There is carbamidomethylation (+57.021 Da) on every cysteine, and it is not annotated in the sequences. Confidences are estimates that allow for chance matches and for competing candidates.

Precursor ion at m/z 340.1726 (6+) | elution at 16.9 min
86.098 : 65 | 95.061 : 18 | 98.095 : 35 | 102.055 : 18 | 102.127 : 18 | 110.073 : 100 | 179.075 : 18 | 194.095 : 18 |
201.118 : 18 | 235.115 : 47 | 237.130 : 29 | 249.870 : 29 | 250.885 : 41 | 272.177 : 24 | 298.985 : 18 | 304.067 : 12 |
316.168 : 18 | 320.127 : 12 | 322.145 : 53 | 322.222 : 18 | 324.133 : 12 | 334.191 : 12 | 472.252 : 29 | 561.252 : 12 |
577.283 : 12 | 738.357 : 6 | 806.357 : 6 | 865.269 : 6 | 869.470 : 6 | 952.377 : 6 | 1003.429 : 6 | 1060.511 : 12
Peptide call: VHPVTHAPHGAHGEHEAPR 90%
Modified residues: none
Molecular formula: C88H130N32O25
Cleavages seen: 6 of 18
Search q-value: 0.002
Measured neutral mass: 2034.992 Da
Stretches of unproven order: V1-H2, V4-H9, G10-G13, E14-H15, E16-A17, P18-R19
Assigned peaks:
* 272.177 = y2
* 472.252 = y4
* 738.357 = y6
* 1060.511 = y10
* 237.130 = b2
* 334.191 = b3
* 316.168 = b3-H2O
* 324.133 = int(HGE)
* 102.055 = imm. E
* 110.073 = imm. H

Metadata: Cleavage enzyme: trypsin.